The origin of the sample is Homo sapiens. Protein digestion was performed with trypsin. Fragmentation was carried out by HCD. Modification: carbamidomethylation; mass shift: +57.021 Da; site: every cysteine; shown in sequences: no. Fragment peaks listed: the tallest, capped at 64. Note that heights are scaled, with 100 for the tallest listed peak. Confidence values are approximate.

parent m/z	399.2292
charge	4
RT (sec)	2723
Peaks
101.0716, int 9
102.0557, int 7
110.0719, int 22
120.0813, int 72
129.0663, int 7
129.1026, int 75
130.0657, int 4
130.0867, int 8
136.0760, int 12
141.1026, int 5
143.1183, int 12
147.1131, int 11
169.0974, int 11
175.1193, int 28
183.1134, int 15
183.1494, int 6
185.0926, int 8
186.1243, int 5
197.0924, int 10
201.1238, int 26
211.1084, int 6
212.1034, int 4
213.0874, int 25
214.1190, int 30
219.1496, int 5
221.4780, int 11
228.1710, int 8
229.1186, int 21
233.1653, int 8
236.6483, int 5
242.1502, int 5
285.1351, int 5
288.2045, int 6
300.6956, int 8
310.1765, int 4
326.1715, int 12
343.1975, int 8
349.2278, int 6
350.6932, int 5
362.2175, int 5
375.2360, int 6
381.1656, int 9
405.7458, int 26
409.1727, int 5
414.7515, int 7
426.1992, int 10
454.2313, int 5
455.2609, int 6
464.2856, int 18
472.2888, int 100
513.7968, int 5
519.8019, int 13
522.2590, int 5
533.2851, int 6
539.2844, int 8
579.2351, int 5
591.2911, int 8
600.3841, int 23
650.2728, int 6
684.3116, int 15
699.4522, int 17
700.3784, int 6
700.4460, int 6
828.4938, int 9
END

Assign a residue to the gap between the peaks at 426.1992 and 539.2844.
With a residue mass of 113.0841, leucine or isoleucine (L/I) matches the gap of 113.0852.

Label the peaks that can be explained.
y(1) 175.1193; y(2) 288.2045; y(3) 375.2360; y(4) 472.2888; y(4) 2+ 236.6483; y(5) 600.3841; y(5) 2+ 300.6956; y(6) 699.4522; y(7) 828.4938; y(7) 2+ 414.7515; y(8) 2+ 464.2856; b(2) 214.1190; b(4) 426.1992; b(5) 539.2844; y(4)-NH3 455.2609; y(7)-H2O 2+ 405.7458; y(9)-NH3 2+ 519.8019; b(2)-NH3 197.0924; b(4)-NH3 409.1727; b(5)-NH3 522.2590; a(2) 186.1243; internal PDL 326.1715; internal PDLQ 454.2313; immonium Q 101.0716; immonium E 102.0557

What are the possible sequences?
VNPDLQVEVKPSIR
Confidence: 0.99